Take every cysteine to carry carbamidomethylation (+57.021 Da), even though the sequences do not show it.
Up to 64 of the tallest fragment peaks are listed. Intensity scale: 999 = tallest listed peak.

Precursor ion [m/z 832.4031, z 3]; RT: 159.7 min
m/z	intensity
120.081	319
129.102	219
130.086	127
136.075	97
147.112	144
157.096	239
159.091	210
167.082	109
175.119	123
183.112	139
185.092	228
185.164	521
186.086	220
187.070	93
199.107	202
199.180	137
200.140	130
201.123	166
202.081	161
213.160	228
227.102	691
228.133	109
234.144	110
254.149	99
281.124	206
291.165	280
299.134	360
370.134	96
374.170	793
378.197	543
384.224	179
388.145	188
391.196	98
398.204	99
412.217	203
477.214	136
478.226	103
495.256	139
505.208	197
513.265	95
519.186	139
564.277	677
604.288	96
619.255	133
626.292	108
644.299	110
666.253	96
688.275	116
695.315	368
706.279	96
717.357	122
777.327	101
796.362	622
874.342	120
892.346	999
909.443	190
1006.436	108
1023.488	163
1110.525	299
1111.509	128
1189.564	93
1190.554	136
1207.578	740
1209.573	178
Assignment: VLPEFMGGSADLAPSNLTMWSGSK - 0.99
Modified residues: none; Chemical formula: C110H171N27O35S2; Explained intensity: 70%; From protein: Transketolase (tktA, B4EUH6); Species: Proteus mirabilis
Annotated peaks:
- 120.081: immonium F
- 129.102: y1-H2O
- 130.086: y1-NH3
- 147.112: y1
- 157.096: int(PS-CO)
- 159.091: immonium W
- 167.082: int(PS-H2O)
- 185.092: int(PS)
- 185.164: a2
- 187.070: int(AD)
- 199.107: int(PE-CO)
- 200.140: int(NL-CO)
- 202.081: int(SN)
- 213.160: b2
- 227.102: int(PE)
- 228.133: int(NL)
- 234.144: y2
- 281.124: int(PSN-H2O)
- 291.165: y3
- 299.134: int(PSN)
- 374.170: int(PEF)
- 378.197: y4
- 412.217: int(PSNL)
- 505.208: int(PEFM)
- 513.265: int(PSNLT)
- 564.277: y5
- 604.288: y11^2+
- 619.255: int(PEFMGG)
- 695.315: y6
- 717.357: b6
- 796.362: y7
- 909.443: y8
- 1023.488: y9
- 1110.525: y10
- 1189.564: y11-H2O
- 1190.554: y11-NH3
- 1207.578: y11

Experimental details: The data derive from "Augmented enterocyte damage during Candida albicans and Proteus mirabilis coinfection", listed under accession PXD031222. Organisms in this study: Candida albicans and Proteus mirabilis HI4320. Sample details: strain: HI4320; medium: KBM cell culture medium; treatment: none (unconditioned medium); time: 5 h. The protease used was trypsin. Instrument used: Q Exactive HF.